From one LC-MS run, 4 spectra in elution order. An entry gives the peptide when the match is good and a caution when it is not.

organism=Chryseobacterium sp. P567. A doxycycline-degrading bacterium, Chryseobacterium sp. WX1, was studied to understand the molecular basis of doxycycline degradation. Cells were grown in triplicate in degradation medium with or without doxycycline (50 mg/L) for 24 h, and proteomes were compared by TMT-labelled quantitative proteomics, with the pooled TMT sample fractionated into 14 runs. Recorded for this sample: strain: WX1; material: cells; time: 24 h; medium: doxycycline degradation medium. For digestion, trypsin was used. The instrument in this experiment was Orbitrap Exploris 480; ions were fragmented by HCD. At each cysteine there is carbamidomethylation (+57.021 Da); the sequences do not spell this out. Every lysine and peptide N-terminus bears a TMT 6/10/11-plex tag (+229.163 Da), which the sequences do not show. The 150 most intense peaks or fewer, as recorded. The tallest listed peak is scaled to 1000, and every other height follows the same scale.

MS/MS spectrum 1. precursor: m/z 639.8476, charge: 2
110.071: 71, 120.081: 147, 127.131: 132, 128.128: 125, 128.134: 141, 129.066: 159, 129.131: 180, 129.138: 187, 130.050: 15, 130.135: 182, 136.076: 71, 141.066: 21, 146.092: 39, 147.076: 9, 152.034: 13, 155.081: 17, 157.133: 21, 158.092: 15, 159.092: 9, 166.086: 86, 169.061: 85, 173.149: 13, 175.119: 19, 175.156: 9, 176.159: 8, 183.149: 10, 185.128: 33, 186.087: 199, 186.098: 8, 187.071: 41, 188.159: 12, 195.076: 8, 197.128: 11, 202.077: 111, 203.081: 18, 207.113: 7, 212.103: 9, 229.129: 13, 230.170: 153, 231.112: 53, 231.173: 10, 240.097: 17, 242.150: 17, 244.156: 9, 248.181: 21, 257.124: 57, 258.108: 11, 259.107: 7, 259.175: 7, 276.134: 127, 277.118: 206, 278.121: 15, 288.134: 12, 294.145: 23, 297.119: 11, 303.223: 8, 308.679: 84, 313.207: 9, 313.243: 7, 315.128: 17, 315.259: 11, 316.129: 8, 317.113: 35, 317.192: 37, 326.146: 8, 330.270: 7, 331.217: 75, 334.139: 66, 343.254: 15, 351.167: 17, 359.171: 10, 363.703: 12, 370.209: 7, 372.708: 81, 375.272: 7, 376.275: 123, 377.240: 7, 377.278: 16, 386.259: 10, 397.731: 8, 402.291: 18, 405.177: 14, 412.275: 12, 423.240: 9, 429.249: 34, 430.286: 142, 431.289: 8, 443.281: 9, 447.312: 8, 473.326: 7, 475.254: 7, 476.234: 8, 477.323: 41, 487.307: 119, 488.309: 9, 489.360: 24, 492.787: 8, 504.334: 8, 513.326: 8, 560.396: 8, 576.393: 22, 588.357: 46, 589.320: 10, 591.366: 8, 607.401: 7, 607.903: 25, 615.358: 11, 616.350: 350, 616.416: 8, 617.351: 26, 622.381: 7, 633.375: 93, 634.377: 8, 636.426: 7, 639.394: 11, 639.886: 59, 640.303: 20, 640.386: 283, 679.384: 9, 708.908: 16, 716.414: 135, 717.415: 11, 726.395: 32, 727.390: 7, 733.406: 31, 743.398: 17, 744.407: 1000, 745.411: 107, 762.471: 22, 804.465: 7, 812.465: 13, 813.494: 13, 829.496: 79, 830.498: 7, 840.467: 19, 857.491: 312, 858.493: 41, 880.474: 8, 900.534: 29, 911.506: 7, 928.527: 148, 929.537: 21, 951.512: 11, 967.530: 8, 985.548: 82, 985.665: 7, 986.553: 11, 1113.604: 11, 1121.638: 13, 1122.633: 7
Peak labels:
m/z 166.086: y1+
m/z 294.145: y2+
m/z 351.167: y3+
m/z 331.217: b1+
m/z 430.286: b2+
m/z 487.307: b3+
m/z 616.350: b4+
m/z 744.407: b5+
m/z 857.491: b6+
m/z 928.527: b7+
m/z 985.548: b8+
m/z 1113.604: b9+
m/z 276.134: y2-H2O+
m/z 277.118: y2-NH3+
m/z 334.139: y3-NH3+
m/z 405.177: y4-NH3+
m/z 412.275: b2-H2O+
m/z 726.395: b5-H2O+
m/z 840.467: b6-NH3+
m/z 911.506: b7-NH3+
m/z 303.223: a1+
m/z 402.291: a2+
m/z 588.357: a4+
m/z 716.414: a5+
m/z 829.496: a6+
m/z 900.534: a7+
m/z 129.066: int(AG)
m/z 157.133: int(LA-CO)
m/z 158.092: int(GQ-CO)
m/z 169.061: int(GE-H2O)
m/z 185.128: int(LA)
m/z 186.087: int(GQ)
m/z 187.071: int(GE)
m/z 240.097: int(EQ-H2O)
m/z 242.150: int(QL)
m/z 257.124: int(AGQ)
m/z 258.108: int(EQ)
m/z 297.119: int(GEQ-H2O)
m/z 315.128: int(GEQ)
m/z 370.209: int(QLAG)
m/z 120.081: imm. F
m/z 230.170: cleaved tag
m/z 127.131: tag reporter
m/z 128.128: tag reporter
m/z 128.134: tag reporter
m/z 129.131: tag reporter
m/z 129.138: tag reporter
m/z 130.135: tag reporter
m/z 231.173: cleaved tag isotope
m/z 278.121: y2-NH3+ isotope
m/z 316.129: int(GEQ) isotope
m/z 431.289: b2+ isotope
m/z 488.309: b3+ isotope
m/z 617.351: b4+ isotope
m/z 717.415: a5+ isotope
m/z 745.411: b5+ isotope
m/z 830.498: a6+ isotope
m/z 858.493: b6+ isotope
m/z 929.537: b7+ isotope
m/z 986.553: b8+ isotope
Likeliest peptide: TVGEQLAGQF
Conf.: near certain, 99%
Close rivals: none in contention
Precursor error: -0.9 ppm | Share of listed intensity explained: 72% | Bonds covered: 9 of 9 | Residues whose order the peaks leave open: none

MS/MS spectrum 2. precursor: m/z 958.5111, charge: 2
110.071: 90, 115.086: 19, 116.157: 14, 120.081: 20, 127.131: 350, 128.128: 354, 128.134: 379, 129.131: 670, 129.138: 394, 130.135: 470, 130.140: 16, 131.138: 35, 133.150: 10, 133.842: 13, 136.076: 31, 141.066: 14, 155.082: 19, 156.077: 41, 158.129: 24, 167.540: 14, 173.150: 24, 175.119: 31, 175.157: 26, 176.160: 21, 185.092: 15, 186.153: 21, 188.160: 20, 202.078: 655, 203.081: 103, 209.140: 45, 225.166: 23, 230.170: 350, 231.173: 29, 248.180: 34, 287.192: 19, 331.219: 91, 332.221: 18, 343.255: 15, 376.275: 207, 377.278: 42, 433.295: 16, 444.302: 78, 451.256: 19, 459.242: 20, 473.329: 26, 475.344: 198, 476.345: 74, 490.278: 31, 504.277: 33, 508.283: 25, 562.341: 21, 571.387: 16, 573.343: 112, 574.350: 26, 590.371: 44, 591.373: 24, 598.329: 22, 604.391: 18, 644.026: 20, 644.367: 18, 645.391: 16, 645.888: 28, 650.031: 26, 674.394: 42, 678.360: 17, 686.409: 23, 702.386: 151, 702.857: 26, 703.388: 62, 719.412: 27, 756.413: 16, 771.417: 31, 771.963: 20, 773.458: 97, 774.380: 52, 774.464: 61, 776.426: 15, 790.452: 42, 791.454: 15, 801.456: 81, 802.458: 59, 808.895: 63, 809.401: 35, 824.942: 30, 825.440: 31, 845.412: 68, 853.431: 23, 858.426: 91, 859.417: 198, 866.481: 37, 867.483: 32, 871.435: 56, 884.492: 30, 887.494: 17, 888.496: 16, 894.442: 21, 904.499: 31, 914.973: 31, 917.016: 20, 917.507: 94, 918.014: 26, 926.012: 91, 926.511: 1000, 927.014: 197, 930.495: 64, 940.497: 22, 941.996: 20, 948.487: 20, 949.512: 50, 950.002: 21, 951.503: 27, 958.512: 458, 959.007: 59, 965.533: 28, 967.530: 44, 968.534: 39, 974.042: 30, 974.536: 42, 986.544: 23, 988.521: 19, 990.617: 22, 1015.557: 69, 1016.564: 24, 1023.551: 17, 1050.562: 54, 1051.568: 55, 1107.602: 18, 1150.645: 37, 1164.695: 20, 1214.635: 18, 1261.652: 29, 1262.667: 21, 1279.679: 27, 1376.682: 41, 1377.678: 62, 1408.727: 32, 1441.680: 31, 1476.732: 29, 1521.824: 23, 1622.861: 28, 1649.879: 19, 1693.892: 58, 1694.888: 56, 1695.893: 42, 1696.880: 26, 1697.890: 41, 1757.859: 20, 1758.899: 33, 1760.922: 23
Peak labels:
m/z 376.275: y1+
m/z 475.344: y2+
m/z 590.371: y3+
m/z 719.412: y4+
m/z 866.481: y5+
m/z 967.530: y6+
m/z 331.219: b1+
m/z 444.302: b2+
m/z 573.343: b3+
m/z 702.386: b4+
m/z 801.456: b5+
m/z 948.487: b6+
m/z 1050.562: y7-CH4SO+
m/z 884.492: b6-CH4SO+
m/z 1261.652: b9-CH4SO+
m/z 1376.682: b10-CH4SO+
m/z 674.394: a4+
m/z 773.458: a5+
m/z 926.012: p-CH4SO++
m/z 120.081: imm. F
m/z 230.170: cleaved tag
m/z 127.131: tag reporter
m/z 128.128: tag reporter
m/z 128.134: tag reporter
m/z 129.131: tag reporter
m/z 129.138: tag reporter
m/z 130.135: tag reporter
m/z 130.140: tag reporter
m/z 131.138: tag reporter
m/z 231.173: cleaved tag isotope
m/z 332.221: b1+ isotope
m/z 377.278: y1+ isotope
m/z 476.345: y2+ isotope
m/z 574.350: b3+ isotope
m/z 591.373: y3+ isotope
m/z 703.388: b4+ isotope
m/z 774.464: a5+ isotope
m/z 802.458: b5+ isotope
m/z 867.483: y5+ isotope
m/z 926.511: p-CH4SO++ isotope
m/z 927.014: p-CH4SO++ 2nd isotope
m/z 968.534: y6+ isotope
m/z 1051.568: y7-CH4SO+ isotope
m/z 1377.678: b10-CH4SO+ isotope
Likeliest peptide: TLEEVM(+15.99)TFEDVK with an M+1 precursor
Conf.: near certain, 99%
Close rivals: none in contention
Share of listed intensity explained: 59% | Bonds covered: 11 of 11 | Residues whose order the peaks leave open: none

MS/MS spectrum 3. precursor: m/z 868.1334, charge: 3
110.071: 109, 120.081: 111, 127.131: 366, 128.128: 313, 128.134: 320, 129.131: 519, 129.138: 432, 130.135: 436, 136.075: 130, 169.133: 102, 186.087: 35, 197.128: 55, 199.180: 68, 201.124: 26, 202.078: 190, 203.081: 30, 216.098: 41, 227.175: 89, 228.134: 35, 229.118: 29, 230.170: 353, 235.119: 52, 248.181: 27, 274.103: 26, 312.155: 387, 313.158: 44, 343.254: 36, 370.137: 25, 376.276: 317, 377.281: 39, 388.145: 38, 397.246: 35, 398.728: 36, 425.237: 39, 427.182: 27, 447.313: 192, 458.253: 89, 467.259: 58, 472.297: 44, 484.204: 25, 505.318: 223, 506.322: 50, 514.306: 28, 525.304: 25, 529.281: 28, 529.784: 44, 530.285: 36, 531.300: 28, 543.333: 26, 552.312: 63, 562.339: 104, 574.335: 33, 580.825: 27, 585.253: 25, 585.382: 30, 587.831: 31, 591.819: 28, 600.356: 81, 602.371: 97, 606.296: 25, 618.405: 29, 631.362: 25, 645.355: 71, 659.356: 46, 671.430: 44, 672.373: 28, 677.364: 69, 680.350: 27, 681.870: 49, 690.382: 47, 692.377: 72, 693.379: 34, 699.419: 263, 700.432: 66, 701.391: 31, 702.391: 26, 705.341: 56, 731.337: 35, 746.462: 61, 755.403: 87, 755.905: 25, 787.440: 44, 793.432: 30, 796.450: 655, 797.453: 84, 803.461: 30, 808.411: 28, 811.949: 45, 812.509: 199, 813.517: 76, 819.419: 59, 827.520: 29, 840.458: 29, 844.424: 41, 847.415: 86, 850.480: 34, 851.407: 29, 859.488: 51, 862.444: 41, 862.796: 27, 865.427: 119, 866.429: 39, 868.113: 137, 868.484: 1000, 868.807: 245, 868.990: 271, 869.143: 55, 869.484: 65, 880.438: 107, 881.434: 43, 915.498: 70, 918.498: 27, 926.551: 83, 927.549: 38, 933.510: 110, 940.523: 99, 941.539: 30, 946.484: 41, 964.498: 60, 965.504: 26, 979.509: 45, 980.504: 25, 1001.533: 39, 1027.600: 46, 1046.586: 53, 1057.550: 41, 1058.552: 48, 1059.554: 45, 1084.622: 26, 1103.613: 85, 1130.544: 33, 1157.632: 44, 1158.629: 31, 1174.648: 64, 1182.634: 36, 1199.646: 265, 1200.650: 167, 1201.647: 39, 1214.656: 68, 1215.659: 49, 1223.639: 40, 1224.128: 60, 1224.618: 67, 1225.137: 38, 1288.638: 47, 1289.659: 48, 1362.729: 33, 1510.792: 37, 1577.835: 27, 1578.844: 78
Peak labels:
m/z 376.276: y1+
m/z 505.318: y2+
m/z 677.364: y4+
m/z 808.411: y5+
m/z 865.427: y6+
m/z 964.498: y7+
m/z 343.254: b1+
m/z 472.297: b2+
m/z 543.333: b3+
m/z 600.356: b4+
m/z 659.356: y4-H2O+
m/z 847.415: y6-H2O+
m/z 946.484: y7-H2O+
m/z 230.170: cleaved tag
m/z 127.131: tag reporter
m/z 128.128: tag reporter
m/z 128.134: tag reporter
m/z 129.131: tag reporter
m/z 129.138: tag reporter
m/z 130.135: tag reporter
m/z 377.281: y1+ isotope
m/z 506.322: y2+ isotope
m/z 866.429: y6+ isotope
m/z 965.504: y7+ isotope
Likeliest peptide: IEAGIINTGDPVDIVGMGDEK with an M+1 precursor
Conf.: likely, 80%
Close rivals: IEAGIIN(+0.98)TGDPVDIVGMGDEK [long shot, 10%]

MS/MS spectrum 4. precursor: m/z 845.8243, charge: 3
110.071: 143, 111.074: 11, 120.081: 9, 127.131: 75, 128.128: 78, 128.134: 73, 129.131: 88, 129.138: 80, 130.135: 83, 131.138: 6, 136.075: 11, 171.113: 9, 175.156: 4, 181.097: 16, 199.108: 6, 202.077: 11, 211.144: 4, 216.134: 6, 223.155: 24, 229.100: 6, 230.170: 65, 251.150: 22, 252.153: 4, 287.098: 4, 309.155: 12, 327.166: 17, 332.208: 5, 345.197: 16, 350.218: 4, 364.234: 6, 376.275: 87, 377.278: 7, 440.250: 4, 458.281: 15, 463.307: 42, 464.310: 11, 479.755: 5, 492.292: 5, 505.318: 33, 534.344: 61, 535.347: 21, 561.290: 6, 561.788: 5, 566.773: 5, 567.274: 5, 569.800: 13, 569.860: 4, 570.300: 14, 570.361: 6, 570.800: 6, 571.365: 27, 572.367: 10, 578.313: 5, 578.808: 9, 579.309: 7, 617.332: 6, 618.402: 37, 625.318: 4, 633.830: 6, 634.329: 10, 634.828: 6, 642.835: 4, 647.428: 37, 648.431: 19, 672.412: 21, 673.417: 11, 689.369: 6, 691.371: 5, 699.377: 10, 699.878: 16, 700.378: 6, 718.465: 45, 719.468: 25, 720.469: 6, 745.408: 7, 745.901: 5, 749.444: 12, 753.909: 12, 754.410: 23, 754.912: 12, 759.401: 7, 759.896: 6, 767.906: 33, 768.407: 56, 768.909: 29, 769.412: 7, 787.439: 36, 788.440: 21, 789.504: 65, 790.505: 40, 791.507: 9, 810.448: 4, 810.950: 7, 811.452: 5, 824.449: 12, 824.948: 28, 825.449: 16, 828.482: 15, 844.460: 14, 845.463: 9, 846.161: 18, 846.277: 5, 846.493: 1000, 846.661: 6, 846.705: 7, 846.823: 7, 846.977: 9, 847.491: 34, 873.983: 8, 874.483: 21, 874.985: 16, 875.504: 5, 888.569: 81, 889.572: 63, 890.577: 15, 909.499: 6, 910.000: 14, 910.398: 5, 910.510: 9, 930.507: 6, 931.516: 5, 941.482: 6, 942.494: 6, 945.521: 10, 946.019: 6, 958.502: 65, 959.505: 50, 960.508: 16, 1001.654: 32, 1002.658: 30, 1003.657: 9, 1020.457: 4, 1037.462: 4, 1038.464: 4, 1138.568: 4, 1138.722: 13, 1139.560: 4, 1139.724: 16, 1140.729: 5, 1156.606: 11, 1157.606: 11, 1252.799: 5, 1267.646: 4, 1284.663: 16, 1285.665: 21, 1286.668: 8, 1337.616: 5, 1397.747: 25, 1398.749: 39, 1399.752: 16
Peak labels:
m/z 376.275: y1+
m/z 463.307: y2+
m/z 534.344: y3+
m/z 647.428: y4+
m/z 718.465: y5+
m/z 789.504: y6+
m/z 888.569: y7+
m/z 1001.654: y8+
m/z 1138.722: y9+
m/z 569.860: y9++
m/z 345.197: b1+
m/z 458.281: b2+
m/z 571.365: b3+
m/z 672.412: b4+
m/z 787.439: b5+
m/z 958.502: b7+
m/z 1156.606: b9+
m/z 1284.663: b10+
m/z 1397.747: b11+
m/z 767.906: b12++
m/z 824.449: b13++
m/z 873.983: b14++
m/z 909.499: b15++
m/z 223.155: y2-H2O++
m/z 941.482: b7-NH3+
m/z 1267.646: b10-NH3+
m/z 930.507: a7+
m/z 171.113: int(VA)
m/z 181.097: int(PT-H2O)
m/z 199.108: int(PT)
m/z 251.150: int(LH)
m/z 287.098: int(N(+0.98)GN)
m/z 309.155: int(PTQ-H2O)
m/z 327.166: int(PTQ)
m/z 350.218: int(HIV)
m/z 364.234: int(LHI)
m/z 440.250: int(PTQL)
m/z 492.292: int(QLHI)
m/z 110.071: imm. H
m/z 230.170: cleaved tag
m/z 127.131: tag reporter
m/z 128.128: tag reporter
m/z 128.134: tag reporter
m/z 129.131: tag reporter
m/z 129.138: tag reporter
m/z 130.135: tag reporter
m/z 131.138: tag reporter
m/z 111.074: imm. H isotope
m/z 252.153: int(LH) isotope
m/z 377.278: y1+ isotope
m/z 464.310: y2+ isotope
m/z 535.347: y3+ isotope
m/z 570.361: y9++ isotope
m/z 572.367: b3+ isotope
m/z 648.431: y4+ isotope
m/z 673.417: b4+ isotope
m/z 719.468: y5+ isotope
m/z 720.469: y5+ 2nd isotope
m/z 768.407: b12++ isotope
m/z 768.909: b12++ 2nd isotope
m/z 769.412: b12++ 3rd isotope
m/z 788.440: b5+ isotope
m/z 790.505: y6+ isotope
m/z 791.507: y6+ 2nd isotope
m/z 889.572: y7+ isotope
m/z 890.577: y7+ 2nd isotope
m/z 931.516: a7+ isotope
m/z 959.505: b7+ isotope
m/z 960.508: b7+ 2nd isotope
m/z 1002.658: y8+ isotope
m/z 1003.657: y8+ 2nd isotope
m/z 1139.724: y9+ isotope
m/z 1140.729: y9+ 2nd isotope
m/z 1157.606: b9+ isotope
m/z 1285.665: b10+ isotope
m/z 1286.668: b10+ 2nd isotope
m/z 1398.749: b11+ isotope
m/z 1399.752: b11+ 2nd isotope
Likeliest peptide: DLLTN(+0.98)GNPTQLHIVAAIASK
Conf.: very likely, 95%
Close rivals: none in contention
Precursor error: +1.5 ppm | Share of listed intensity explained: 57% | Bonds covered: 17 of 19 | Residues whose order the peaks leave open: G6-N7, P8-T9